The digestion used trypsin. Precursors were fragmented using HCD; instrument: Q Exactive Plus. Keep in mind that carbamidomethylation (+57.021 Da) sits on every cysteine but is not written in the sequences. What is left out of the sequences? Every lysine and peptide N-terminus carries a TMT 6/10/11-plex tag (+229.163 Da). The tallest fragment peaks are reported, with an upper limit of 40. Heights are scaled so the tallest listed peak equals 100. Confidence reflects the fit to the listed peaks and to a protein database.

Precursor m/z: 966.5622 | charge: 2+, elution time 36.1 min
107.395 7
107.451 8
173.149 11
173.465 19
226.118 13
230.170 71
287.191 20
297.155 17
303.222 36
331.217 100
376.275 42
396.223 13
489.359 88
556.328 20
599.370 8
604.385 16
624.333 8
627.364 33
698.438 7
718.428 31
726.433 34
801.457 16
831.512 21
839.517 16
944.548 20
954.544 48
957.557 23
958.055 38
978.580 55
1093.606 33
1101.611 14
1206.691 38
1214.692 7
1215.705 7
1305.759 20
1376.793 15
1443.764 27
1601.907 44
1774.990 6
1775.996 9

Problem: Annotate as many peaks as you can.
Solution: y1 (376.275) | y2 (489.359) | y3 (604.385) | y4 (718.428) | y5 (831.512) | y6 (978.580) | y7 (1093.606) | y8 (1206.691) | y9 (1305.759) | y10 (1376.793) | y12 (1601.907) | y12++ (801.457) | b1 (331.217) | b3 (556.328) | b4 (627.364) | b5 (726.433) | b6 (839.517) | b7 (954.544) | b8 (1101.611) | b9 (1214.692) | b11 (1443.764) | a1 (303.222) | a4 (599.370) | a5 (698.438) | precursor-H2O++ (957.557) | precursor-NH3++ (958.055) | int. PQ (226.118) | int. PQA (297.155) | int. PQAV (396.223) | int. PQAVLD (624.333) | tag ion (230.170) | b9 isotope (1215.705)

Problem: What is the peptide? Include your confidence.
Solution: TPQAVLDFLNDLK (99%)

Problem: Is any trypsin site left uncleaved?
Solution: No, none.